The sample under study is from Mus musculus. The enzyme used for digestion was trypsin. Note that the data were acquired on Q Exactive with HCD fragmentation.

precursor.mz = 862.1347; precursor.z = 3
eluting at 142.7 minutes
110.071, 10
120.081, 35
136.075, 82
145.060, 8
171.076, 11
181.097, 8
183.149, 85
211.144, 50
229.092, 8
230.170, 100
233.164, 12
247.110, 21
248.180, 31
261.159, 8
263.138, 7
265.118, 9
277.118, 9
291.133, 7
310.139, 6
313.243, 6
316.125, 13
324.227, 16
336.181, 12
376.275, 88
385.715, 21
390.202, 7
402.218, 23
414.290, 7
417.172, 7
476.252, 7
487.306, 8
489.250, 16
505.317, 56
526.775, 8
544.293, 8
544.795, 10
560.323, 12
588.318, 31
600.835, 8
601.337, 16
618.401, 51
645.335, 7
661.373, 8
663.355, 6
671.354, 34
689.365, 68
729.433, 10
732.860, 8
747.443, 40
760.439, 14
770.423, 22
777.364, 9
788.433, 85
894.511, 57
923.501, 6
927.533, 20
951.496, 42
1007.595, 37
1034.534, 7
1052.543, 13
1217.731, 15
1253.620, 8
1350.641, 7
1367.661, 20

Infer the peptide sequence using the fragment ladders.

Precursor record: m/z 862.1347 | charge 3+ | neutral mass 2583.382 Da.

Take water plus a proton (19.018) as the start and read the y series from the C-terminus:
y1 376.275: +357.257 = K(+229.16)
y2 505.317: +129.042 = E
y3 618.401: +113.084 = L/I
y4 747.443: +129.042 = E
y5 894.511: +147.068 = F
y6 1007.595: +113.084 = L/I
y8 1217.731: +210.136 = a gap, perhaps L/I + P
MH+ minus the last y ion: 1366.66 = unidentified residues

b ladder (N-terminus first), start = proton (1.007):
b2 402.218: +401.211 = a gap, perhaps D + G, after taking off the terminal +229.16
b3 489.250: +87.032 = S
b4 588.318: +99.068 = V
b5 689.365: +101.047 = T
b6 788.433: +99.068 = V
b7 951.496: +163.063 = Y
b8 1052.543: +101.047 = T
b? 1253.620: +201.077 = a gap, perhaps N + S
b? 1367.661: +114.041 = N

Putting the steps together: [401.211 Da]SVTVYT[201.077 Da]N[210.136 Da]LFELEK(+229.16). This is not a full sequence. Leu and Ile weigh the same, so both are written L.

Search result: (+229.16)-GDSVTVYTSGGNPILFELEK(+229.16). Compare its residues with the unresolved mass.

(+229.16)-GD weighs 401.211, for the gap of 401.211.
SGG weighs 201.075, for the gap of 201.077.
PI weighs 210.137, for the gap of 210.136.
Its calculated mass is 2583.384 Da, and the precursor gives 2583.382.

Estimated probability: 0.99
Peaks accounted for:
cleaved tag 230.17
y_1 376.28
b_6 788.43
PI-CO internal 183.15
imm Y 136.08
b_5 689.37
y_5 894.51
y_2 505.32
y_3 618.40
PI internal 211.14
b_7 951.50
y_4 747.44
y_6 1007.60
imm F 120.08
b_5-H2O 671.35
b_4 588.32
b_2 402.22
b_6-H2O 770.42
b_12 1367.66
b_3 489.25
PIL internal 324.23
y_8 1217.73
a_6 760.44
SGGN internal 316.13
b_8 1052.54
a_4 560.32
LF-CO internal 233.16
y_4-H2O 729.43
FE internal 277.12
YT internal 265.12
LF internal 261.16
b_11 1253.62
SG internal 145.06
a_5 661.37
GGN internal 229.09
y_2-H2O 487.31
LFE internal 390.20
b_12-NH3 1350.64
b_8-H2O 1034.53
VY internal 263.14
a_7 923.50